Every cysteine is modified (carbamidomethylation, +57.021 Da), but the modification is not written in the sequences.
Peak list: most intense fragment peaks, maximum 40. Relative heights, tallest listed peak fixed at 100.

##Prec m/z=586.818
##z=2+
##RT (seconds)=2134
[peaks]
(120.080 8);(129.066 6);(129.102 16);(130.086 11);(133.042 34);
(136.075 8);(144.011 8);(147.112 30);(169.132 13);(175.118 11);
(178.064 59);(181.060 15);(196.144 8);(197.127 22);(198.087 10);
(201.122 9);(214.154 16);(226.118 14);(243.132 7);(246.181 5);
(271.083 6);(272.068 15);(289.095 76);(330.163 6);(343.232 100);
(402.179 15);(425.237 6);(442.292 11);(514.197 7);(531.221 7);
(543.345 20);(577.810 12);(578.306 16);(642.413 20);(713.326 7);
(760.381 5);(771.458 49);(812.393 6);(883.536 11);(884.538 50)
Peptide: CQIEVTVPVK [secure, 99%]
PTMs: only the fixed ones
Intensity explained: 74%
Bonds covered: 7 of 9
From protein: DNA polymerase delta catalytic subunit (F10C2.4, P90829)
Position in protein: 254-263
Species: Caenorhabditis elegans
Precursor neutral mass: 1171.621 Da
Ions assigned: 129.102 = y1-H2O, 130.086 = y1-NH3, 133.042 = a1, 147.112 = y1, 169.132 = int. VP-CO, 197.127 = int. VP, 201.122 = int. VT, 243.132 = int. IE, 246.181 = y2, 271.083 = b2-H2O, 272.068 = b2-NH3, 289.095 = b2, 330.163 = int. EVT, 343.232 = y3, 402.179 = b3, 514.197 = b4-NH3, 531.221 = b4, 543.345 = y5, 577.810 = parent-H2O^2+, 578.306 = parent-NH3^2+, 642.413 = y6, 713.326 = b6-H2O, 771.458 = y7, 812.393 = b7-H2O, 884.538 = y8

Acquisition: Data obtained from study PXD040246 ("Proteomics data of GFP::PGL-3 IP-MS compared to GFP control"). The biological material was derived from Caenorhabditis elegans. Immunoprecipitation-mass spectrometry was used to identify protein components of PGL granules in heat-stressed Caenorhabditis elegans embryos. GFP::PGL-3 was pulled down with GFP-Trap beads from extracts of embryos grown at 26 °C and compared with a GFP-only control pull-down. Experimental condition: material: embryos; treatment: heat stress (26 °C); extract: GFP-Trap immunoprecipitation. The protease here was trypsin. Instrument = Orbitrap Exploris 480; fragmentation = HCD.